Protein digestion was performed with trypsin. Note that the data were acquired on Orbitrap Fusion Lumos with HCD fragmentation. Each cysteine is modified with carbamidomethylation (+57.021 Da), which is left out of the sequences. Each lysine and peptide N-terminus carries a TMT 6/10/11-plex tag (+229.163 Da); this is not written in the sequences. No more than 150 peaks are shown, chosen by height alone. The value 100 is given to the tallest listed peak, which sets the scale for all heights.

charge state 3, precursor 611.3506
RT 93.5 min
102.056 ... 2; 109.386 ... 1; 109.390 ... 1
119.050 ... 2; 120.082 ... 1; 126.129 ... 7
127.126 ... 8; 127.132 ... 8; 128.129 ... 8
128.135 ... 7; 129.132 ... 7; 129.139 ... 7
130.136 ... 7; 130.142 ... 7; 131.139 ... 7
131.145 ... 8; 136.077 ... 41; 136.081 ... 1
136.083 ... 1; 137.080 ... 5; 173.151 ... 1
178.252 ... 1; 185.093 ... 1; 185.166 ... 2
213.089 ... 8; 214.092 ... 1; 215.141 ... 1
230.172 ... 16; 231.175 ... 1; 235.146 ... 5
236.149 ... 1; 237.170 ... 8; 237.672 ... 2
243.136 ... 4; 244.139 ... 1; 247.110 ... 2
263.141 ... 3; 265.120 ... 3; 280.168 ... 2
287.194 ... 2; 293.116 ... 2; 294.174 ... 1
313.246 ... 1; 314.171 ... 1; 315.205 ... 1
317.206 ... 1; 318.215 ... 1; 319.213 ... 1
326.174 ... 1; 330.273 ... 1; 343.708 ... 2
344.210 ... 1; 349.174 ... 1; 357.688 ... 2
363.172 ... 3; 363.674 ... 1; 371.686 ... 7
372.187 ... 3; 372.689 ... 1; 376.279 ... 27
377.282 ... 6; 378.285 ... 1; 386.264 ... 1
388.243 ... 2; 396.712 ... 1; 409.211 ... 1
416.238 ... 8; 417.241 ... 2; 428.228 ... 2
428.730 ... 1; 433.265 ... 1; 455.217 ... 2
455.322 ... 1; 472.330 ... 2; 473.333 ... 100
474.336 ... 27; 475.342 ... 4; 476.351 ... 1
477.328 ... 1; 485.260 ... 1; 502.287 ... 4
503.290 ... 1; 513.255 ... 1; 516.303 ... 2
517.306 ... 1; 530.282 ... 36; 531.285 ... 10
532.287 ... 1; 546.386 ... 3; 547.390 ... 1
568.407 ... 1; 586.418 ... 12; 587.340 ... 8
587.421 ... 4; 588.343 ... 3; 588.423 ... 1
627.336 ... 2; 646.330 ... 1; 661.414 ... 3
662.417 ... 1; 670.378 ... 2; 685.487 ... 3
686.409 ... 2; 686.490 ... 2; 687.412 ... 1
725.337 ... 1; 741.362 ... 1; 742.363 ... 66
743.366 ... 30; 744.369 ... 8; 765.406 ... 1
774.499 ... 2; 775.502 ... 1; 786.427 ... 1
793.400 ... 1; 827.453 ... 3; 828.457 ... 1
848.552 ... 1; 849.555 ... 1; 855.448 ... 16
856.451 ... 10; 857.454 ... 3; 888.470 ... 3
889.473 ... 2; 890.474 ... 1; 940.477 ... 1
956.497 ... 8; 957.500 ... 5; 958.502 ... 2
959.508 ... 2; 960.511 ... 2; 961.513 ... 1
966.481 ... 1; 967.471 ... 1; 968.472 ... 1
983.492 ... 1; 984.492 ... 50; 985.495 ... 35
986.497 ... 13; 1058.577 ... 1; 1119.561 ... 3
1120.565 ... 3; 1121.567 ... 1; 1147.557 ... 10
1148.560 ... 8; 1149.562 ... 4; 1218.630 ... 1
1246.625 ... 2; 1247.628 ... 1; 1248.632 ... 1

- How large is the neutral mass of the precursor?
  M = (m/z − 1.00728) × 3 = 1831.030 Da.

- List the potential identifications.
  GENPDLEYVIPK (very strong, 99%)

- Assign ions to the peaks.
  imm(E) (102.056), reporter (126.129), reporter (127.126), reporter (127.132), reporter (128.129), reporter (128.135), reporter (129.132), reporter (129.139), reporter (130.136), reporter (130.142), reporter (131.139), reporter (131.145), imm(Y) (136.077), imm(Y) M+1 (137.080), int PD-CO (185.093), int PD (213.089), int PD M+1 (214.092), int LE-CO (215.141), intact tag (230.172), intact tag M+1 (231.175), int YV-CO (235.146), int YV-CO M+1 (236.149), y2++ (237.170), y2++ M+1 (237.672), int LE (243.136), int LE M+1 (244.139), int YV (263.141), int EY-CO (265.120), b1+ (287.194), int EY (293.116), int PDL (326.174), y1+ (376.279), y1+ M+1 (377.282), y1+ M+2 (378.285), a2+ (388.243), b2+ (416.238), b2+ M+1 (417.241), int PDLE (455.217), y2-H2O+ (455.322), y2+ (473.333), y2+ M+1 (474.336), y2+ M+2 (475.342), a3+ (502.287), a3+ M+1 (503.290), b3-NH3+ (513.255), b3+ (530.282), b3+ M+1 (531.285), b3+ M+2 (532.287), y3-H2O+ (568.407), y3+ (586.418), y3+ M+1 (587.421), y3+ M+2 (588.423), b4+ (627.336), y4+ (685.487), y4+ M+1 (686.490), b5-NH3+ (725.337), b5+ (742.363), b5+ M+1 (743.366), b5+ M+2 (744.369), a6+ (827.453), a6+ M+1 (828.457), y5+ (848.552), y5+ M+1 (849.555), b6+ (855.448), b6+ M+1 (856.451), b6+ M+2 (857.454), a7+ (956.497), a7+ M+1 (957.500), a7+ M+2 (958.502), b7-H2O+ (966.481), b7-NH3+ (967.471), b7-NH3+ M+1 (968.472), b7+ (984.492), b7+ M+1 (985.495), b7+ M+2 (986.497), a8+ (1119.561), a8+ M+1 (1120.565), a8+ M+2 (1121.567), b8+ (1147.557), b8+ M+1 (1148.560), b8+ M+2 (1149.562), a9+ (1218.630), b9+ (1246.625), b9+ M+1 (1247.628), b9+ M+2 (1248.632)

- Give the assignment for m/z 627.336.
  m/z 627.336 is assigned as b4+, that is, the first 4 residues (GENP), charge 1+.